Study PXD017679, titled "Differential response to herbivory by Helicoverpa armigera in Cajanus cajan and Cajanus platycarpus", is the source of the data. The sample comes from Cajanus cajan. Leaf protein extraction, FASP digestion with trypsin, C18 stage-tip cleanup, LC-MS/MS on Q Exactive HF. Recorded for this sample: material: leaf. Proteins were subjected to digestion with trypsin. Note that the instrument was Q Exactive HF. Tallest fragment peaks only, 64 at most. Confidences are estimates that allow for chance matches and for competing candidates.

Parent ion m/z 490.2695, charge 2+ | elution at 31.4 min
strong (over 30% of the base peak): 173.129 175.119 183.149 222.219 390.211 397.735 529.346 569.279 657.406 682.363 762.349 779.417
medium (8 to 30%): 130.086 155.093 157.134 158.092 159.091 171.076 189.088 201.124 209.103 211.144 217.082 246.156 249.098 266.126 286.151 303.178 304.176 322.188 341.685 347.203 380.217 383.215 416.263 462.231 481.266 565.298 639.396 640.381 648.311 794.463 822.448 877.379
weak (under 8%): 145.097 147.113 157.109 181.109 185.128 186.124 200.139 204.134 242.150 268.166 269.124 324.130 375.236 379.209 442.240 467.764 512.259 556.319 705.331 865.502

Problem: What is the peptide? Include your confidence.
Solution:
* SIPLGEHAR (prob. 99%)

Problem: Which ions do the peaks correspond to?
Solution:
y5	569.28
y7	779.42
y1	175.12
a2	173.13
y6	682.36
IP-CO internal	183.15
y7²⁺	390.21
HA internal	209.10
y3	383.22
y1-NH3	158.09
b2	201.12
parent-H2O²⁺	481.27
IP internal	211.14
y6²⁺	341.69
y2	246.16
PLG internal	268.17
y4	512.26
y1-H2O	157.11
GEH internal	324.13
HA-CO internal	181.11
Likely co-fragmented peptide: LAHQLIQR/2 at m/z 489.80, with b2 185.13, y2 303.18, b3 322.19, y3 416.26, y4 529.35, y5 657.41, y6 794.46, y7 865.50